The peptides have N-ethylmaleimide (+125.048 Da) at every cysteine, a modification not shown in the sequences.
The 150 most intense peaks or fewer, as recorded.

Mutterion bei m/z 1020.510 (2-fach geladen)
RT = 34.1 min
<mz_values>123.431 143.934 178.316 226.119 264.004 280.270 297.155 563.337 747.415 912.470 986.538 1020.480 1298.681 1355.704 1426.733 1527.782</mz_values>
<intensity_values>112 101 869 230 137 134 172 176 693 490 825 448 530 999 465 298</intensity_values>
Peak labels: 747.42 (y7) | 986.54 (y10) | 1298.68 (y13) | 1355.70 (y14) | 1426.73 (y15) | 1527.78 (y16) | 912.47 (y19 2+) | 226.12 (internal PQ) | 297.16 (internal PQA)
Best hit: ESPQATAGPSQPAAPSPPPPR
Estimated confidence: 90%
Mods: none
Formula: C88H138N26O30
Share of listed intensity explained: 70%
Backbone bonds with an ion: 7 of 20
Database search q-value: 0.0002
Taxon: Rhodotorula toruloides
Measured neutral mass: 2039.005 Da

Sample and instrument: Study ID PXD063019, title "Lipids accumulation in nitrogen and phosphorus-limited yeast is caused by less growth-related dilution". Species in the dataset: Yarrowia lipolytica and Rhodotorula toruloides. Sample conditions: strain: IFO0880; material: cells; method: label-free data-dependent acquisition, Orbitrap Fusion Lumos. Protease for the digest: trypsin. These are HCD spectra.